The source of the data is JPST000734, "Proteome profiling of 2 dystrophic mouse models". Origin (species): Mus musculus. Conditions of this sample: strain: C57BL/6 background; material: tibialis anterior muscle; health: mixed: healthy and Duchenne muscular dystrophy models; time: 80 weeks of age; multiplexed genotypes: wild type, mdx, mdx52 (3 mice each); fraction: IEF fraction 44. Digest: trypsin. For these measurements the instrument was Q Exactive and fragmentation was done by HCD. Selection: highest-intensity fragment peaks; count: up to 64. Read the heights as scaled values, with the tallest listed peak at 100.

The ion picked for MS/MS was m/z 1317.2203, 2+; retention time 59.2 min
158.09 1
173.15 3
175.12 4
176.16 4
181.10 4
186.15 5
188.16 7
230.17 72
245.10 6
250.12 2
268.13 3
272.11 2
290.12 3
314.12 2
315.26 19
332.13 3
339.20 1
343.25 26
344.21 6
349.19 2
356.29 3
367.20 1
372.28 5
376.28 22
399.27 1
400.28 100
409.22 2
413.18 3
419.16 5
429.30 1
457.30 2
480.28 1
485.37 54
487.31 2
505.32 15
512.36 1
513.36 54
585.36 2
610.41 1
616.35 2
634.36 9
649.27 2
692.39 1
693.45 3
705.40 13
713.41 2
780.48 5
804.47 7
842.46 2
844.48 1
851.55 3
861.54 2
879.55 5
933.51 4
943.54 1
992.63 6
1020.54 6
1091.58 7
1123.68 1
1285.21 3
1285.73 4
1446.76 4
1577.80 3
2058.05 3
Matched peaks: 230.17 -> tag ion; 245.10 -> internal PM[Oxidation]; 314.12 -> internal PM[Oxidation]S-18; 315.26 -> a1; 332.13 -> internal PM[Oxidation]S; 343.25 -> b1; 372.28 -> a2; 376.28 -> y1; 400.28 -> b2; 485.37 -> a3; 487.31 -> y2-18; 505.32 -> y2; 513.36 -> b3; 610.41 -> b4; 616.35 -> y3-18; 634.36 -> y3; 693.45 -> b5-64; 705.40 -> y4; 780.48 -> b6-64; 804.47 -> y5; 844.48 -> b6; 879.55 -> b7-64; 933.51 -> y6; 943.54 -> b7; 992.63 -> b8-64; 1020.54 -> y7; 1091.58 -> y8; 1123.68 -> b9-64; 1446.76 -> y12; 1577.80 -> y13
Potential peptides: {"[TMT6plex]-LGIPM[Oxidation]SVLMGANIASEVAEEK[TMT6plex]": "high"}
Intensity explained: 83%; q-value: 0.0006; Residues the ladder does not order: M5-S6, G10-I13